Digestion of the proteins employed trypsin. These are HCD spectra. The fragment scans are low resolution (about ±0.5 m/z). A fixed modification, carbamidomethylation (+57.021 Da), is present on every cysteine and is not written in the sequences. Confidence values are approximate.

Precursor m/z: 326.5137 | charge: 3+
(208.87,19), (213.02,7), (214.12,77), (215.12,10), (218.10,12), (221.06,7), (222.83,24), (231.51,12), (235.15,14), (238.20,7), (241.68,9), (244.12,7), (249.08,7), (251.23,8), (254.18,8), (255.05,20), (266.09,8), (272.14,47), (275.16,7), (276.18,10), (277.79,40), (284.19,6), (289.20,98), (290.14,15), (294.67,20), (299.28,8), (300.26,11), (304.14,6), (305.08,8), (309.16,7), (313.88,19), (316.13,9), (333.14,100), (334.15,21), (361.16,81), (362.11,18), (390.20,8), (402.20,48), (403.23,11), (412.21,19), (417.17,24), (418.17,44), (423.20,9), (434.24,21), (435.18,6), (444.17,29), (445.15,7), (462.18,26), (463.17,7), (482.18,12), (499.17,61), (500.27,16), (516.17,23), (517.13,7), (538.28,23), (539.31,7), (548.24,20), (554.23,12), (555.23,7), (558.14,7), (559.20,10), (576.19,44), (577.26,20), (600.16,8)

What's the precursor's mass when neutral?
976.519 Da, found by subtracting 1.00728 from the m/z and multiplying the difference by 3.

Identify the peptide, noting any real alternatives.
RGFTNINR
Probability: 95%

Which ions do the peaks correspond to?
214.12 b2, 231.51 b4++, 289.20 y2, 309.16 y5++, 333.14 a3, 361.16 b3, 362.11 b3 iso1, 402.20 y3, 403.23 y3 iso1, 444.17 b4-H2O, 462.18 b4, 463.17 b4 iso1, 516.17 y4, 517.13 y4 iso1, 576.19 b5, 577.26 b5 iso1

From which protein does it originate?
Large ribosomal subunit protein uL15 (rplO, P19946), residues 64 to 71.

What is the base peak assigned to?
The peak at m/z 333.14 is the ion a3, which here means the first 3 residues (RGF), charge 1+, minus CO.

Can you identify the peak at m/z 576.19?
The ion at m/z 576.19 is b5, corresponding to the first 5 residues (RGFTN), charge 1+.

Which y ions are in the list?
y2, y3, y4 and y5.